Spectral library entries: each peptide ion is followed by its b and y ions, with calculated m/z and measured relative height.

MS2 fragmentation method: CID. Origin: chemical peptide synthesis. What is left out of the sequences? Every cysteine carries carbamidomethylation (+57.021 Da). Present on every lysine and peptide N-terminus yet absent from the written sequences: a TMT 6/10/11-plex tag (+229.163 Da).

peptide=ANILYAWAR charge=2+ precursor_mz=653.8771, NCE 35
  875.519 Th / 100 <b6>
  641.418 Th / 57 <b4>
  804.482 Th / 52 <b5>
  415.250 Th / 48 <b2>
  779.420 Th / 47 <y6>
  1006.547 Th / 44 <y8>
  528.334 Th / 36 <b3>
  1132.635 Th / 34 <b8>
  1061.598 Th / 28 <b7>
  301.207 Th / 23 <b1>
  666.336 Th / 22 <y5>
  892.504 Th / 22 <y7>
  503.272 Th / 14 <y4>
  432.235 Th / 7 <y3>
  246.156 Th / 3 <y2>

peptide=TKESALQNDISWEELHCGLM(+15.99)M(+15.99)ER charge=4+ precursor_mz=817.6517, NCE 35
  1045.544 Th / 100 <b14^2>
  723.404 Th / 62 <b9^2>
  780.746 Th / 62 <b16^3>
  1102.086 Th / 54 <b15^2>
  779.946 Th / 46 <b10^2>
  981.023 Th / 38 <b13^2>
  608.869 Th / 31 <b7^2>
  928.369 Th / 31 <y7>
  768.338 Th / 23 <y6>
  823.462 Th / 23 <b11^2>
  834.090 Th / 23 <b17^3>
  1031.829 Th / 23 <b22^3>
  1065.427 Th / 23 <y8>
  488.297 Th / 15 <b5^2>
  533.217 Th / 15 <y8^2>
  544.839 Th / 15 <b6^2>
  665.890 Th / 15 <b8^2>
  853.097 Th / 15 <b18^3>
  916.501 Th / 15 <b12^2>
  409.263 Th / 8 <b3^2>
  589.759 Th / 8 <y9^2>
  911.900 Th / 8 <y14^2>
  939.803 Th / 8 <b20^3>
  988.815 Th / 8 <b21^3>
  1026.435 Th / 8 <y16^2>
  1147.006 Th / 8 <y18^2>

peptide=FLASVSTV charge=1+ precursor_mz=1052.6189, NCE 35
  747.460 Th / 100 <b5>
  648.392 Th / 89 <b4>
  834.492 Th / 85 <b6>
  561.360 Th / 57 <b3>
  935.540 Th / 40 <b7>
  490.323 Th / 35 <b2>
  377.239 Th / 20 <b1>
  676.388 Th / 1 <y7>

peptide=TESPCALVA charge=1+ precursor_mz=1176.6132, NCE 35
  1087.566 Th / 100 <b8>
  988.497 Th / 89 <b7>
  875.413 Th / 40 <b6>
  547.292 Th / 18 <b3>
  804.376 Th / 12 <b5>
  460.260 Th / 10 <b2>
  630.328 Th / 2 <y6>

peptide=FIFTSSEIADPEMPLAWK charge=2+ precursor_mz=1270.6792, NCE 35
  1200.665 Th / 100 <y8>
  1340.694 Th / 72 <b10>
  843.529 Th / 20 <y5>
  1041.545 Th / 17 <b7>
  1154.630 Th / 16 <b8>
  1225.667 Th / 12 <b9>
  1386.729 Th / 10 <y10>
  1315.692 Th / 9 <y9>
  562.355 Th / 7 <y2>
  633.392 Th / 7 <y3>
  637.391 Th / 7 <b3>
  974.569 Th / 7 <y6>
  1499.813 Th / 7 <y11>
  1697.829 Th / 7 <b13>
  490.323 Th / 5 <b2>
  738.439 Th / 5 <b4>
  912.503 Th / 5 <b6>
  825.471 Th / 4 <b5>
  1566.789 Th / 4 <b12>
  376.276 Th / 3 <y1>
  377.239 Th / 2 <b1>
  1628.856 Th / 2 <y12>
  1715.888 Th / 2 <y13>
  1802.920 Th / 2 <y14>
  1903.967 Th / 2 <y15>
  1907.966 Th / 2 <b15>
  1979.003 Th / 2 <b16>
  1103.612 Th / 1 <y7>

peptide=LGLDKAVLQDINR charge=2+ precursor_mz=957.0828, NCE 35
  643.393 Th / 100 <y9^2>
  628.387 Th / 80 <b4>
  1285.779 Th / 74 <y9>
  1511.920 Th / 57 <b10>
  402.246 Th / 46 <y3>
  756.464 Th / 39 <b10^2>
  758.416 Th / 27 <y6>
  870.027 Th / 23 <b12^2>
  928.521 Th / 23 <y8>
  757.449 Th / 22 <y11^2>
  1155.750 Th / 22 <b7>
  1268.834 Th / 20 <b8>
  1056.682 Th / 18 <b6>
  785.959 Th / 16 <y12^2>
  1570.911 Th / 16 <y12>
  1739.047 Th / 16 <b12>
  857.484 Th / 13 <y7>
  985.645 Th / 12 <b5>
  634.921 Th / 10 <b8^2>
  645.331 Th / 10 <y5>
  1396.893 Th / 10 <b9>
  578.379 Th / 9 <b7^2>
  698.950 Th / 9 <b9^2>
  343.254 Th / 8 <b1>
  400.276 Th / 8 <b2>
  813.006 Th / 8 <b11^2>
  513.360 Th / 7 <b3>
  517.273 Th / 7 <y4>
  528.845 Th / 7 <b6^2>
  1400.806 Th / 7 <y10>
  700.907 Th / 5 <y10^2>
  1513.890 Th / 4 <y11>
  1625.004 Th / 3 <b11>
  289.162 Th / 2 <y2>
  429.246 Th / 2 <y7^2>

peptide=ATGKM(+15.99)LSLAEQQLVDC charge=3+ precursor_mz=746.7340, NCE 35
  973.063 Th / 100 <b14^2>
  923.529 Th / 25 <b13^2>
  1030.577 Th / 21 <b15^2>
  866.987 Th / 15 <b12^2>
  802.958 Th / 11 <b11^2>
  294.075 Th / 10 <y2>
  638.889 Th / 8 <b8^2>
  674.407 Th / 6 <b9^2>
  393.144 Th / 3 <y3>
  538.831 Th / 3 <b6^2>
  582.347 Th / 3 <b7^2>
  634.286 Th / 3 <y5>
  738.928 Th / 3 <b10^2>
  891.388 Th / 3 <y7>
  506.228 Th / 2 <y4>
  762.345 Th / 2 <y6>
  962.425 Th / 2 <y8>
  963.570 Th / 2 <b5>

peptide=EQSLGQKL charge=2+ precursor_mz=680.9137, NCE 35
  615.366 Th / 100 <b7^2>
  674.440 Th / 41 <y4>
  874.556 Th / 35 <y6>
  359.213 Th / 32 <b1>
  574.303 Th / 32 <b3>
  1002.615 Th / 31 <y7>
  487.271 Th / 28 <b2>
  489.360 Th / 26 <y2>
  787.524 Th / 22 <y5>
  872.468 Th / 17 <b6>
  687.387 Th / 11 <b4>
  744.409 Th / 10 <b5>
  617.418 Th / 9 <y3>
  437.782 Th / 2 <y6^2>
  501.811 Th / 2 <y7^2>

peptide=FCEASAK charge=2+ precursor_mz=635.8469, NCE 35
  894.455 Th / 100 <y6>
  605.382 Th / 91 <y4>
  666.312 Th / 70 <b3>
  376.276 Th / 49 <y1>
  377.239 Th / 49 <b1>
  534.345 Th / 48 <y3>
  895.418 Th / 41 <b6>
  737.349 Th / 40 <b4>
  734.425 Th / 34 <y5>
  447.313 Th / 31 <y2>
  537.269 Th / 29 <b2>
  824.381 Th / 28 <b5>

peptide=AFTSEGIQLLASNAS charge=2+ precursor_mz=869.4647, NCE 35
  1289.730 Th / 100 <b10>
  935.504 Th / 62 <b7>
  1176.646 Th / 62 <b9>
  1290.654 Th / 62 <y13>
  1360.767 Th / 62 <b11>
  1063.562 Th / 50 <b8>
  803.426 Th / 37 <y8>
  449.199 Th / 25 <y5>
  562.283 Th / 25 <y6>
  636.355 Th / 25 <b4>
  675.367 Th / 25 <y7>
  765.398 Th / 25 <b5>
  378.162 Th / 12 <y4>
  822.419 Th / 12 <b6>
  1447.799 Th / 12 <b12>

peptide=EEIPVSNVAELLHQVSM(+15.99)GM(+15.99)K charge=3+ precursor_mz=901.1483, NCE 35
  944.523 Th / 100 <b15^2>
  830.959 Th / 88 <b13^2>
  601.339 Th / 75 <b3>
  1107.595 Th / 62 <y18^2>
  376.276 Th / 50 <y1>
  488.255 Th / 38 <b2>
  814.400 Th / 38 <y5>
  884.493 Th / 38 <b6>
  1051.053 Th / 38 <y17^2>
  1178.586 Th / 38 <y8>
  1523.852 Th / 38 <b12>
  589.797 Th / 25 <y8^2>
  797.461 Th / 25 <b5>
  913.468 Th / 25 <y6>
  988.039 Th / 25 <b16^2>
  998.536 Th / 25 <b7>
  1041.527 Th / 25 <y7>
  1163.585 Th / 25 <b19^2>
  457.238 Th / 12 <y6^2>
  580.333 Th / 12 <y3>
  698.392 Th / 12 <b4>
  702.881 Th / 12 <y10^2>
  802.921 Th / 12 <y12^2>
  852.455 Th / 12 <y13^2>
  1061.556 Th / 12 <b17^2>
  1097.604 Th / 12 <b8>
  1297.684 Th / 12 <b10>
  1410.768 Th / 12 <b11>

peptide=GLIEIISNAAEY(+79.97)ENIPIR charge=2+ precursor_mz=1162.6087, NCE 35
  1113.498 Th / 100 <y8>
  642.402 Th / 33 <b4>
  755.486 Th / 32 <b5>
  1140.683 Th / 32 <b9>
  1456.647 Th / 31 <y12>
  868.570 Th / 30 <b6>
  1569.731 Th / 21 <y13>
  1069.646 Th / 19 <b8>
  1255.572 Th / 17 <y10>
  984.455 Th / 16 <y7>
  1939.962 Th / 16 <b15>
  1184.535 Th / 15 <y9>
  1211.720 Th / 14 <b10>
  955.603 Th / 13 <b7>
  1340.762 Th / 13 <b11>
  1369.615 Th / 13 <y11>
  385.256 Th / 12 <y3>
  1682.815 Th / 12 <y14>
  513.360 Th / 11 <b3>
  400.276 Th / 8 <b2>
  612.383 Th / 7 <y5>
  1019.516 Th / 7 <y17^2>
  741.425 Th / 5 <y6>
  1583.792 Th / 5 <b12>
  1826.877 Th / 5 <b14>
  841.911 Th / 4 <y14^2>
  962.974 Th / 4 <y16^2>
  1712.835 Th / 4 <b13>
  1811.858 Th / 4 <y15>
  1924.942 Th / 4 <y16>
  498.340 Th / 3 <y4>
  728.827 Th / 3 <y12^2>
  785.369 Th / 3 <y13^2>
  685.311 Th / 2 <y11^2>
  592.771 Th / 1 <y9^2>
  628.290 Th / 1 <y10^2>

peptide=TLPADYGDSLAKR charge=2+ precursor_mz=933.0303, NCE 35
  803.530 Th / 100 <y5>
  727.419 Th / 96 <b5>
  1138.642 Th / 86 <y8>
  1062.531 Th / 57 <b8>
  1421.759 Th / 44 <y11>
  444.302 Th / 32 <b2>
  569.825 Th / 22 <y8^2>
  331.218 Th / 15 <b1>
  767.925 Th / 13 <y12^2>
  711.383 Th / 12 <y11^2>
  845.974 Th / 9 <b12^2>
  975.578 Th / 7 <y7>
  1534.843 Th / 6 <y12>
  1690.942 Th / 6 <b12>
  890.482 Th / 5 <b6>
  1253.669 Th / 5 <y9>
  612.392 Th / 4 <b4>
  716.498 Th / 3 <y4>
  918.557 Th / 3 <y6>
  459.782 Th / 2 <y6^2>
  532.377 Th / 2 <y2>
  603.414 Th / 2 <y3>
  947.504 Th / 2 <b7>
  1149.562 Th / 2 <b9>
  1262.647 Th / 2 <b10>
  1324.706 Th / 2 <y10>
  627.338 Th / 1 <y9^2>

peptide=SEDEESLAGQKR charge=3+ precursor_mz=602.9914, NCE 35
  623.851 Th / 100 <y9^2>
  561.272 Th / 77 <b3>
  494.809 Th / 62 <y7^2>
  816.928 Th / 58 <b11^2>
  559.330 Th / 54 <y8^2>
  819.357 Th / 32 <b5>
  690.314 Th / 27 <b4>
  745.886 Th / 22 <y11^2>
  681.365 Th / 19 <y10^2>
  906.389 Th / 15 <b6>
  446.245 Th / 13 <b2>
  717.457 Th / 9 <y4>
  788.494 Th / 9 <y5>
  1090.510 Th / 9 <b8>
  359.232 Th / 8 <y4^2>
  901.578 Th / 8 <y6>
  394.751 Th / 6 <y5^2>
  1019.473 Th / 6 <b7>
  317.202 Th / 5 <b1>
  451.293 Th / 5 <y6^2>
  532.377 Th / 5 <y2>
  660.435 Th / 5 <y3>
  175.119 Th / 3 <y1>
  330.721 Th / 3 <y3^2>
  988.610 Th / 3 <y7>
  1275.590 Th / 3 <b10>